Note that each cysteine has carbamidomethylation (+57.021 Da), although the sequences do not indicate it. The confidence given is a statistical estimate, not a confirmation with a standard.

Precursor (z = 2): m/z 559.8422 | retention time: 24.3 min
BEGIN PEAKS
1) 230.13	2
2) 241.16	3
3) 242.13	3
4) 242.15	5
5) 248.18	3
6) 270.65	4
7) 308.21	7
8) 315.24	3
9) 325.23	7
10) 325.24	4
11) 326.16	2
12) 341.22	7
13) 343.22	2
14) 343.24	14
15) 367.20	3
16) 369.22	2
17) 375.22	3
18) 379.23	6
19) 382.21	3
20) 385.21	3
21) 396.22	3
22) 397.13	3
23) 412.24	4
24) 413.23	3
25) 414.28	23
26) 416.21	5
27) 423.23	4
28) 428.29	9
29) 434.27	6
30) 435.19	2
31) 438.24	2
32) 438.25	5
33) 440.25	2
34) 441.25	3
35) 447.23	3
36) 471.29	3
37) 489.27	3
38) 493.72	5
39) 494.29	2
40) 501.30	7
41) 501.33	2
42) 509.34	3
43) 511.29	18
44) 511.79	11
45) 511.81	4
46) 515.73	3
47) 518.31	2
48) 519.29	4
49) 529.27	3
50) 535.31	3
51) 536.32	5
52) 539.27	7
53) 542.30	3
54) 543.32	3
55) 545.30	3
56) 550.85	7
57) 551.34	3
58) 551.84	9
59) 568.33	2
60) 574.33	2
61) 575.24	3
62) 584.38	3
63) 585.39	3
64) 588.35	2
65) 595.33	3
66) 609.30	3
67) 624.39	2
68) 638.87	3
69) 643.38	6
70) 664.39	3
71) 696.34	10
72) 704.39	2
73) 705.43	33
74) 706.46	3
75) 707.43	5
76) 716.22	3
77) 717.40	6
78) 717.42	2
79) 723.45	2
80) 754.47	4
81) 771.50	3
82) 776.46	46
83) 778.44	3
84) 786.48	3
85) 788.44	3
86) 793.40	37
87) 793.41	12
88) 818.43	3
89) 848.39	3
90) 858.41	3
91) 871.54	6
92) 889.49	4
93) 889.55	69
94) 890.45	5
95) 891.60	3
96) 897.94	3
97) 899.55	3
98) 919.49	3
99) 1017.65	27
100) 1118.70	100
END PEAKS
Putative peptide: TKLAGLTSVTK, 99%
PTMs: none
Monoisotopic mass: 1117.6707 Da
Precursor mass error: -0.7 ppm
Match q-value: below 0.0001
Neutral mass: 1117.670 Da
Order not fixed by the main ion series: G5-L6, S8-V9, T10-K11
Identified fragments:
1118.70,parent+
889.55,y9+
776.46,y8+
705.43,y7+
1017.65,y10+
325.23,b3-H2O+
550.85,parent-H2O++
871.54,b9+
434.27,y4+
242.15,int LAG
551.34,parent-NH3++
535.31,y5+
343.22,b7++

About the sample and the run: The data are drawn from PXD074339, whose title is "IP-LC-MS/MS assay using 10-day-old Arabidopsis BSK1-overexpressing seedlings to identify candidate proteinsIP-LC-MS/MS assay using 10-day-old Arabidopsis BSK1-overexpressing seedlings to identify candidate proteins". Sampled organism(s): Arabidopsis thaliana. Sample conditions: material: seedlings; time: 10 days; extract: anti-GFP immunoprecipitation. Proteolysis was carried out with trypsin. Fragmentation by CID; spectra measured on timsTOF Pro.